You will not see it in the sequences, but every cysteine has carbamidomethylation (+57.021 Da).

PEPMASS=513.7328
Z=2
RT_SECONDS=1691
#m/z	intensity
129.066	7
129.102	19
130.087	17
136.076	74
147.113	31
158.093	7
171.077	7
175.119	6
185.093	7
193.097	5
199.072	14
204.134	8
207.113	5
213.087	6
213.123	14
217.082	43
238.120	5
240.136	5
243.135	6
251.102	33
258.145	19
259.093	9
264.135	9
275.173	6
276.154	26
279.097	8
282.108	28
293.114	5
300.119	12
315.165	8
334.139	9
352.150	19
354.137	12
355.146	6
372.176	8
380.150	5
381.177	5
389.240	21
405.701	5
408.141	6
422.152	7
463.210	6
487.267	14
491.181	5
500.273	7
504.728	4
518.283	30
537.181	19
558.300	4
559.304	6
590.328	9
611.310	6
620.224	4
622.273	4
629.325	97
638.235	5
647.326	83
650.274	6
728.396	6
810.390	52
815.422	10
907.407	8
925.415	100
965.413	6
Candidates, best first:
1) TDYEEIEK (confidence 0.99)
Calculated monoisotopic mass: 1025.4553 Da; Precursor mass error: -4.2 ppm; Explained intensity: 67%; Bonds covered: 7 of 7; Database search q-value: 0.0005; Precursor neutral mass: 1025.451 Da; Cleavage: one end was not made by the enzyme
Annotated peaks: 925.415 y7 | 647.326 y5 | 136.076 immonium Y | 810.390 y6 | 217.082 b2 | 251.102 DY-CO internal | 147.113 y1 | 518.283 y4 | 276.154 y2 | 389.240 y3 | 537.181 DYEE internal | 129.102 y1-H2O | 258.145 y2-H2O | 352.150 a3 | 130.087 y1-NH3 | 199.072 b2-H2O | 259.093 EE internal | 372.176 EEI internal | 315.165 y5-H2O++ | 907.407 y7-H2O | 279.097 DY internal | 500.273 y4-H2O | 408.141 DYE internal | 463.210 y7++ | 243.135 EI internal | 380.150 b3 | 405.701 y6++ | 293.114 YE internal | 491.181 b4-H2O | 638.235 b5 | 504.728 precursor-H2O++ | 620.224 b5-H2O

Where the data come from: Species in the dataset: Lathyrus oleraceus and Aspergillus oryzae RIB40. Recorded for this sample: material: aqueous extract of colonized pea; time: 7 days; medium: whole yellow pea (solid-state fermentation). Proteolytic enzyme: trypsin. The mass spectrometer was Orbitrap Exploris 480.